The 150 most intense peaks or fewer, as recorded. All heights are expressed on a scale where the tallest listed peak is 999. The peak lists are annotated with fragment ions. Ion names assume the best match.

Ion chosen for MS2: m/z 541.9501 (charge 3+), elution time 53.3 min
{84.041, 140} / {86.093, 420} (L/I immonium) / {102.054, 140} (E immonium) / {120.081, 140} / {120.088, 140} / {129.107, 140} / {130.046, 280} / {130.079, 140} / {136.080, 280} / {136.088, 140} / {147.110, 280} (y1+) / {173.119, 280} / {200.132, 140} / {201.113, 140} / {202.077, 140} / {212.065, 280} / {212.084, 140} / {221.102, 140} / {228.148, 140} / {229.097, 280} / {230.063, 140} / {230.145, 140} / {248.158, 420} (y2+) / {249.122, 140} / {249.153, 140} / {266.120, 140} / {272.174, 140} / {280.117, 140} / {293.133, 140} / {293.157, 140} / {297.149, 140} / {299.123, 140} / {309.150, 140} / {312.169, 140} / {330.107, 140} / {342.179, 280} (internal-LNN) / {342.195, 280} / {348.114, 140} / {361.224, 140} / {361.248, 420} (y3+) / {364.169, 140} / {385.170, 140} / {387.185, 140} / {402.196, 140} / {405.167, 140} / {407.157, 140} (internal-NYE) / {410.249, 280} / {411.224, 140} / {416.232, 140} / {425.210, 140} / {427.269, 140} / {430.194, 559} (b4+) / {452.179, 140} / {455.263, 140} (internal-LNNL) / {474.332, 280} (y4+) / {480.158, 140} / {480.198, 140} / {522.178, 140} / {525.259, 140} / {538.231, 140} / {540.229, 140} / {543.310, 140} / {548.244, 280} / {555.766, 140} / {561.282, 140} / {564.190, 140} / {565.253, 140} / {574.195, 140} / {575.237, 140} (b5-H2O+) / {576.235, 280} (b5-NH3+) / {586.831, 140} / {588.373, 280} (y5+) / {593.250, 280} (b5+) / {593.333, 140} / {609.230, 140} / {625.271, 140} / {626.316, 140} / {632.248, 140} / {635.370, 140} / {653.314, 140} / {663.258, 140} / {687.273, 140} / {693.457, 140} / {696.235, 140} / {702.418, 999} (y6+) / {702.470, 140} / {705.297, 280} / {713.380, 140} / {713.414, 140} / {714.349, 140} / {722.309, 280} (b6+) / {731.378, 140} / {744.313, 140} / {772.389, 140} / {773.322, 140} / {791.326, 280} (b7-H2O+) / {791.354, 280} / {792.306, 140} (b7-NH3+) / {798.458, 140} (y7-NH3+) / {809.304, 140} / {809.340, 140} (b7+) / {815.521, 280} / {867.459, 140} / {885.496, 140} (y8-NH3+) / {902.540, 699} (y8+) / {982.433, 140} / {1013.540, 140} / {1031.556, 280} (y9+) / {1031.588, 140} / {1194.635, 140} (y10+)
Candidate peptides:
1. LSDNYESLNNLLTK, probability 99%
Intensity explained: 35%; Bond coverage: 10 of 13; Stretches of unproven order: L1-N4

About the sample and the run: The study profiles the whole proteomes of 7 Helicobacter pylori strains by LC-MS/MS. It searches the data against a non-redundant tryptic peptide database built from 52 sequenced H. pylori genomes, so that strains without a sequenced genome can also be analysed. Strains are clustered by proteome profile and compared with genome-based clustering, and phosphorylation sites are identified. The sample: organism: Helicobacter pylori. The peptides come from proteins digested with trypsin.